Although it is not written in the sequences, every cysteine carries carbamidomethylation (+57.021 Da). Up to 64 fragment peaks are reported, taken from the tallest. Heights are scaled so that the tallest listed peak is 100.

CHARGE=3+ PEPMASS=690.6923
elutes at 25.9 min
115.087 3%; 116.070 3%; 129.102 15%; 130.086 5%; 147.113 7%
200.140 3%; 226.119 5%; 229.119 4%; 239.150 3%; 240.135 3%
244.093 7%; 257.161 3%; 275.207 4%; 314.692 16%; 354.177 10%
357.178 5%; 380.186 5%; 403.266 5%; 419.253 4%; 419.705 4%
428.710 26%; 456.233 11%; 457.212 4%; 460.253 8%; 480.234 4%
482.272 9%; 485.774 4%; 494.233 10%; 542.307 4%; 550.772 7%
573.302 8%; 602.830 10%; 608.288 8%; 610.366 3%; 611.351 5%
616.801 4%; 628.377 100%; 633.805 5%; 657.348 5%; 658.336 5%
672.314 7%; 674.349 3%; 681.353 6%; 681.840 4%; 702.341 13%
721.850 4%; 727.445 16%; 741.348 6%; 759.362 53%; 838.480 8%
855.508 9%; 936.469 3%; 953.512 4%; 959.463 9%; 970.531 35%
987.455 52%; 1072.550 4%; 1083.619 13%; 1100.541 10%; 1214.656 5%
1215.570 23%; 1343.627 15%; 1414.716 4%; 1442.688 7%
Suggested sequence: LRSSEEGPMLDQVPQQKK (0.99)
Chemical formula: C87H148N26O30S
Monoisotopic mass: 2069.0575 Da
Precursor mass error: -1.2 ppm
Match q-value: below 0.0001
Neutral mass: 2069.055 Da
Interpreted peaks: 628.377 [y_5] | 759.362 [b_7] | 987.455 [b_9] | 970.531 [y_8] | 428.710 [b_8++] | 1215.570 [b_11] | 314.692 [y_5++] | 727.445 [y_6] | 129.102 [y_1-H2O] | 1343.627 [b_12] | 1083.619 [y_9] | 702.341 [b_6] | 1100.541 [b_10] | 494.233 [b_9++] | 354.177 [int(PQQ)] | 959.463 [a_9] | 482.272 [int(PQQK)] | 855.508 [y_7] | 838.480 [y_7-NH3] | 573.302 [b_5] | 608.288 [b_11++] | 147.113 [y_1] | 550.772 [b_10++] | 244.093 [int(DQ)] | 1442.688 [b_13] | 672.314 [b_12++] | 741.348 [b_7-H2O] | 130.086 [y_1-NH3] | 403.266 [y_3] | 1214.656 [y_10] | 380.186 [b_7++] | 226.119 [int(PQ)] | 611.351 [y_5-NH3] | 357.178 [int(LDQ)] | 953.512 [y_8-NH3] | 485.774 [y_8++] | 275.207 [y_2] | 419.705 [b_8-H2O++] | 457.212 [int(PMLD)] | 1072.550 [a_10] | 229.119 [int(LD)] | 542.307 [y_9++] | 721.850 [b_13++] | 674.349 [a_6] | 257.161 [int(QK)]

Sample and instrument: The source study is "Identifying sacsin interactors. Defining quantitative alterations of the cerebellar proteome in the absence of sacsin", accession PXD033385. Species in the dataset: Homo sapiens and Mus musculus. Experimental condition: strain: C57BL/6; material: cerebellum; genotype: wild type; extract: whole tissue lysate (8 M urea); method: Orbitrap Exploris 480. Protein cleavage by trypsin. For these spectra the fragmentation method was HCD.